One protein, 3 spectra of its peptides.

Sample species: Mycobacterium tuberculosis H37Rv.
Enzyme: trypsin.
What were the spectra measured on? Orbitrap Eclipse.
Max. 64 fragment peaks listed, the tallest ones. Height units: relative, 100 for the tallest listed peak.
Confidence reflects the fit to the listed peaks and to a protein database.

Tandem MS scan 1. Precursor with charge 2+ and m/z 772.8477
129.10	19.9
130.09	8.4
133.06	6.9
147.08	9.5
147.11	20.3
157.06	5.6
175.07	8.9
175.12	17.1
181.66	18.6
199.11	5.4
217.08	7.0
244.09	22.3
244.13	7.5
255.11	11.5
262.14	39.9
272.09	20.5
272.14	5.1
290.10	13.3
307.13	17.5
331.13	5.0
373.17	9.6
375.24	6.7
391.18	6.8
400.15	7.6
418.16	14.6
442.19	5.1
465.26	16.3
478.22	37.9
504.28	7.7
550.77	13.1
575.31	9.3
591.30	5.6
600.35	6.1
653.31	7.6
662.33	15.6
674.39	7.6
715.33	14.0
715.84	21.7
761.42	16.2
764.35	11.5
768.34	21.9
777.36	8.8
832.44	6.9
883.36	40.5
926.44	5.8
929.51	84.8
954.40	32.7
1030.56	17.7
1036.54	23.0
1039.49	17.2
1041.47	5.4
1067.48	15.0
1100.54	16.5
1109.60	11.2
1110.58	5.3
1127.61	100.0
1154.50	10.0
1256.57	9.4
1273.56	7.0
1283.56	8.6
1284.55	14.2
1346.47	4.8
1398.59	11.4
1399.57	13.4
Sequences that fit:
1. DRYFADDALSEDK (0.99)
Explained peaks: y1 147.11 | y2 262.14 | y3 391.18 | y4 478.22 | y5 591.30 | y6 662.33 | y7 777.36 | y11 1273.56 | y12²⁺ 715.33 | b2 272.14 | b5 653.31 | b6 768.34 | b7 883.36 | b7²⁺ 442.19 | b8 954.40 | b9 1067.48 | b10 1154.50 | b11 1283.56 | b12 1398.59 | y1-H2O 129.10 | y1-NH3 130.09 | y2-H2O 244.13 | y3-H2O 373.17 | b2-NH3 255.11 | a9 1039.49 | y12²⁺+i 715.84
Another precursor seems to contribute: SSDQPTPASVAETVR/2 at m/z 772.88, with b2 175.07 | y1 175.12 | b3 290.10 | y3 375.24 | y4 504.28 | y5 575.31 | y6 674.39 | y7 761.42 | y9 929.51 | y10 1030.56 | y11 1127.61

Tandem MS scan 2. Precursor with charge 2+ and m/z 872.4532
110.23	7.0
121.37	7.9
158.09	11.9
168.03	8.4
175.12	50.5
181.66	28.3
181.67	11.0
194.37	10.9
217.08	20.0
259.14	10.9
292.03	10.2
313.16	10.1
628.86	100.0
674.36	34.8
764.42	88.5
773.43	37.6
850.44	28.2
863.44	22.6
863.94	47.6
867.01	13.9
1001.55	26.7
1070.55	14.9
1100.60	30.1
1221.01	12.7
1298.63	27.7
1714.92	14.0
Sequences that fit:
1. SEVGDRVEVVGGNVATR (0.99)
Explained peaks: y1 175.12 | y7 674.36 | y8 773.43 | y10 1001.55 | y11 1100.60 | y12²⁺ 628.86 | y15²⁺ 764.42 | b2 217.08 | b10 1070.55 | b13 1298.63 | y1-NH3 158.09 | y2-NH3 259.14 | p-H2O²⁺ 863.44 | p-NH3²⁺ 863.94

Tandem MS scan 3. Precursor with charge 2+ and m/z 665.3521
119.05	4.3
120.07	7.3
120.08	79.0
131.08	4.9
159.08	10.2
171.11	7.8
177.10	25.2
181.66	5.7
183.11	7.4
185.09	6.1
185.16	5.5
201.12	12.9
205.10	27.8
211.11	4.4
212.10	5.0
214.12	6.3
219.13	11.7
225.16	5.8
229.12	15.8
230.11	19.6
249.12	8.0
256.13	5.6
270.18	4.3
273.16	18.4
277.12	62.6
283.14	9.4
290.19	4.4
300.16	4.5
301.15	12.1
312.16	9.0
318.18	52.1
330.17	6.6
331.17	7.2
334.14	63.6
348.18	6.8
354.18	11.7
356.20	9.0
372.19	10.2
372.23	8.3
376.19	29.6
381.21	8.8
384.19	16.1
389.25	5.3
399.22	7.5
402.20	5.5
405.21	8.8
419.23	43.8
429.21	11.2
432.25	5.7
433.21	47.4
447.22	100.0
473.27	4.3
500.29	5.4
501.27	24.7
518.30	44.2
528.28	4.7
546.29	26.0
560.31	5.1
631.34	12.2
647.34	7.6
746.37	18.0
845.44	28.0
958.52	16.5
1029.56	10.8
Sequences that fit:
1. SAAAALVDAGADAVK (0.99)
Explained peaks: y4 432.25 | y6 560.31 | y7 631.34 | y8 746.37 | y9 845.44 | y10 958.52 | y11 1029.56 | b2 159.08 | b3 230.11 | b4 301.15 | b5 372.19 | b3-H2O 212.10 | b4-H2O 283.14 | b5-H2O 354.18 | a2 131.08

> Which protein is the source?
Inosine-5'-monophosphate dehydrogenase (guaB, P9WKI7).

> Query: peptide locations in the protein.
SEVGDRVEVVGGNVATR (301-317), SAAAALVDAGADAVK (318-332), DRYFADDALSEDK (442-454).

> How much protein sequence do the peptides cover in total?
Coverage: 45 of 529 residues, 9%.